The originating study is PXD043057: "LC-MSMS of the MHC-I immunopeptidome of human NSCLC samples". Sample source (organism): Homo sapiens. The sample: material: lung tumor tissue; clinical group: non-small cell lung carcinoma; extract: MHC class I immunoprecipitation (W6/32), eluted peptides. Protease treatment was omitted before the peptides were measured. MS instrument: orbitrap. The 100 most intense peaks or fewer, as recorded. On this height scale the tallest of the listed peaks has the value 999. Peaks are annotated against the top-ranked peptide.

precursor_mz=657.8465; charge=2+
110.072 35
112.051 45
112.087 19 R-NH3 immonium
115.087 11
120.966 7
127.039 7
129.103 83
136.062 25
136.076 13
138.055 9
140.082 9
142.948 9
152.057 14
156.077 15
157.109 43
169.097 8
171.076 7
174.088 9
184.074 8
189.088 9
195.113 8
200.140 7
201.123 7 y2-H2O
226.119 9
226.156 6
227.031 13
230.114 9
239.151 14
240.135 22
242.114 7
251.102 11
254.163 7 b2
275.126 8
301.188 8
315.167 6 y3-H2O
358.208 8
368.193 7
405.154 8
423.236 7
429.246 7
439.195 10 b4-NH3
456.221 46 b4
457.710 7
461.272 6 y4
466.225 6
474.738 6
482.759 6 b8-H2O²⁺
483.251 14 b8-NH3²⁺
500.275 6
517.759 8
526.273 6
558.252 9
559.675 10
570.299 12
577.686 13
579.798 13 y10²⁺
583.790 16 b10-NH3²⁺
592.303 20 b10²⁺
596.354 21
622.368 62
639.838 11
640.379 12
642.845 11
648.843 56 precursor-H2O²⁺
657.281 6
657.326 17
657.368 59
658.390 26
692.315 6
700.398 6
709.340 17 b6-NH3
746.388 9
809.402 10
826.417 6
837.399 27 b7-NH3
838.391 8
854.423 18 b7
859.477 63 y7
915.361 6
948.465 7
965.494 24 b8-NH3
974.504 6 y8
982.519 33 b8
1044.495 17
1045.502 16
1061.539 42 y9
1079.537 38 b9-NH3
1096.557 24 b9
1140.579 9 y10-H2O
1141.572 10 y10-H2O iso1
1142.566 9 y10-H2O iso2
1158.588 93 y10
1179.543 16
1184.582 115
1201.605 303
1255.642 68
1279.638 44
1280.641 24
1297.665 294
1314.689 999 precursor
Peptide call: RPSDRNQKNSL (99%)
Modified residues: none
Error: -1.2 ppm
Explained intensity: 48%
Cleavages seen: 8 of 10
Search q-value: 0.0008
Protein match: Rho GTPase-activating protein 35 (ARHGAP35, Q9NRY4)
Species: Homo sapiens
Order not fixed by the main ion series: R5-Q7